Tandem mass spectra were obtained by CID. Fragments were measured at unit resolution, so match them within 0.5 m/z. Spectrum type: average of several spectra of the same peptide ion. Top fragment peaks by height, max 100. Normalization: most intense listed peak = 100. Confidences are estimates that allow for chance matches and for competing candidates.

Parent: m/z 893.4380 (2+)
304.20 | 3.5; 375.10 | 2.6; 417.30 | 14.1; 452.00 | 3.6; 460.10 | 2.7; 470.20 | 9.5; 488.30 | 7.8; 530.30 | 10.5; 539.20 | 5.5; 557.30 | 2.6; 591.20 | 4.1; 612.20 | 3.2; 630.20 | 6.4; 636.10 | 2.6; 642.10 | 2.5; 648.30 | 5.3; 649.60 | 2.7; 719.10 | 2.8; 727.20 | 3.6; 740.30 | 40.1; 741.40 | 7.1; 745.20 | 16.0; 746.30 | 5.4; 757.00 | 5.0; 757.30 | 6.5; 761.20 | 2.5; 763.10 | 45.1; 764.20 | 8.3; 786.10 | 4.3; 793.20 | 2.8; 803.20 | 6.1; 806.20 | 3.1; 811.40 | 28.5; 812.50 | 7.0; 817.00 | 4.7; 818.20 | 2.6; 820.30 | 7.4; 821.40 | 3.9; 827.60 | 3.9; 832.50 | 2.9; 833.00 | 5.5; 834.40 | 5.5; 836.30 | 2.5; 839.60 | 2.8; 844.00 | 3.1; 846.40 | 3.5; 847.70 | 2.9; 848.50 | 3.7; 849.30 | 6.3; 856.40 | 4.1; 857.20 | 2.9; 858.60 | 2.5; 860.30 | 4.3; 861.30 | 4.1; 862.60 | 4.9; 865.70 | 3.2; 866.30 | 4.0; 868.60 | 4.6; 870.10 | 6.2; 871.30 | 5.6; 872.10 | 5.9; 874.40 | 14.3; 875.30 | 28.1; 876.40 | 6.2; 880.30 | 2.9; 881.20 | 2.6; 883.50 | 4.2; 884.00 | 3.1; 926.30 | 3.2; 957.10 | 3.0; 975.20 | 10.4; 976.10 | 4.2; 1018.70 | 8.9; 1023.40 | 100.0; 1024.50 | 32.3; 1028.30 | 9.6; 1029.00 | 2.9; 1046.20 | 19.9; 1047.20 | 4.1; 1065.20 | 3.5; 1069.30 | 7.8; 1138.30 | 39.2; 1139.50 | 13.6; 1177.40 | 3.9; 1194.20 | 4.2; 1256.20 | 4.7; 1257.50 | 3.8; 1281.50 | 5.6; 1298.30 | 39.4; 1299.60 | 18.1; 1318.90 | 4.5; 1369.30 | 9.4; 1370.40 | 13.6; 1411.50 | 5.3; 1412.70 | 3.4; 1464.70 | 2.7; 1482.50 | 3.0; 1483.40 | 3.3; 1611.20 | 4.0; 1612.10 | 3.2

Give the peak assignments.
y3 = 417.30; y4 = 530.30; y6 = 740.30; y7 = 811.40; y8 = 926.30; y9 = 1023.40; y10 = 1138.30; y11 = 1298.30; y12 = 1411.50; b4 = 375.10; b6 = 648.30; b7 = 763.10; b8 = 860.30; b9 = 975.20; b10 = 1046.20; b13 = 1369.30; b14 = 1482.50; y11-NH3 = 1281.50; b5-H2O = 470.20; b6-H2O = 630.20; b7-H2O = 745.20; b9-H2O = 957.10; b10-H2O = 1028.30; a5 = 460.10; y6 isotope = 741.40; b7-H2O isotope = 746.30; b7 isotope = 764.20; y7 isotope = 812.50; b9 isotope = 976.10; y9 isotope = 1024.50; b10 isotope = 1047.20; y10 isotope = 1139.50; y12 isotope = 1412.70; b14 isotope = 1483.40

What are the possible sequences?
TGDTLC[Carbamidomethyl]DPDAPIILER (prob. 99%)

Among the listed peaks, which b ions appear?
b4, b6, b7, b8, b9, b10, b13 and b14.